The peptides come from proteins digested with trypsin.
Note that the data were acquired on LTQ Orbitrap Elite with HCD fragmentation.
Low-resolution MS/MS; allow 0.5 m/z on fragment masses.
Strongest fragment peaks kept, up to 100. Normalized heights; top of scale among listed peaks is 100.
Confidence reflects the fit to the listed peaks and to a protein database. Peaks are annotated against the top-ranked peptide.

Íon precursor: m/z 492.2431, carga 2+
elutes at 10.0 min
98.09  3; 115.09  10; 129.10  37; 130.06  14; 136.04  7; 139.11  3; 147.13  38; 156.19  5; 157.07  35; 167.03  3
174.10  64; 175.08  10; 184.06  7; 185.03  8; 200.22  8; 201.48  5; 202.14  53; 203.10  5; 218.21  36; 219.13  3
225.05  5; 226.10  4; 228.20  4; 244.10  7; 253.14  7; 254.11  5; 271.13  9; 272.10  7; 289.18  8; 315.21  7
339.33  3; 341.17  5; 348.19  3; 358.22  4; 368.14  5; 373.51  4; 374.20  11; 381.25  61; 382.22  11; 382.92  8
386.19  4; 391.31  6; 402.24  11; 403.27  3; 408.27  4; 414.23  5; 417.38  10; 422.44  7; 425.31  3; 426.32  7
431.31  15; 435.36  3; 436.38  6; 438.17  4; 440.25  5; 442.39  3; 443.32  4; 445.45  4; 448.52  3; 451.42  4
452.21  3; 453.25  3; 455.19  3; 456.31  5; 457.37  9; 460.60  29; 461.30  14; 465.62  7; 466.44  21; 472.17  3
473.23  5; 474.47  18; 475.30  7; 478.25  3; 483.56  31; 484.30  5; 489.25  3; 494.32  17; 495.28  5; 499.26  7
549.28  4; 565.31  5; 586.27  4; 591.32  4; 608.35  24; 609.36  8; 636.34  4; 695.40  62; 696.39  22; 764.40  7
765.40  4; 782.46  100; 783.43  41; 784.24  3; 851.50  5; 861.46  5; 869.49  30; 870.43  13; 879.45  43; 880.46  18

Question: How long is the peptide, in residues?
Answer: The peptide is 9 residues long.

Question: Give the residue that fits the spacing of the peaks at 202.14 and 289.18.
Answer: The interval measures 87.04 and matches serine (S), residue mass 87.03.

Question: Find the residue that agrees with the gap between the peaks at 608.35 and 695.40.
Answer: A difference of 87.05 is observed; it matches serine (S), residue mass 87.03.

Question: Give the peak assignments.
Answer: 147.13 -> y(1); 218.21 -> y(2); 381.25 -> y(3); 494.32 -> y(4); 608.35 -> y(5); 695.40 -> y(6); 782.46 -> y(7); 869.49 -> y(8); 202.14 -> b(2); 289.18 -> b(3); 129.10 -> y(1)-H2O; 200.22 -> y(2)-H2O; 591.32 -> y(5)-NH3; 764.40 -> y(7)-H2O; 382.92 -> y(7)-H2O++; 851.50 -> y(8)-H2O; 184.06 -> b(2)-H2O; 185.03 -> b(2)-NH3; 271.13 -> b(3)-H2O; 358.22 -> b(4)-H2O; 472.17 -> b(5)-H2O; 473.23 -> b(5)-NH3; 586.27 -> b(6)-NH3; 174.10 -> a(2); 483.56 -> p-H2O++; 136.04 -> Imm-Y; 382.22 -> y(3) iso1; 495.28 -> y(4) iso1; 609.36 -> y(5) iso1; 696.39 -> y(6) iso1; 783.43 -> y(7) iso1; 870.43 -> y(8) iso1

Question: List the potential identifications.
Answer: NSSSNIYAK
Confidence: 0.99
Alternatives: none

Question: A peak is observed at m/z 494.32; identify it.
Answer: mz=494.32; ion=y(4); description=the last 4 residues (IYAK), charge 1+

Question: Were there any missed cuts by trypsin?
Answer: None were missed.

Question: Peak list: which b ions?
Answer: b2 and b3.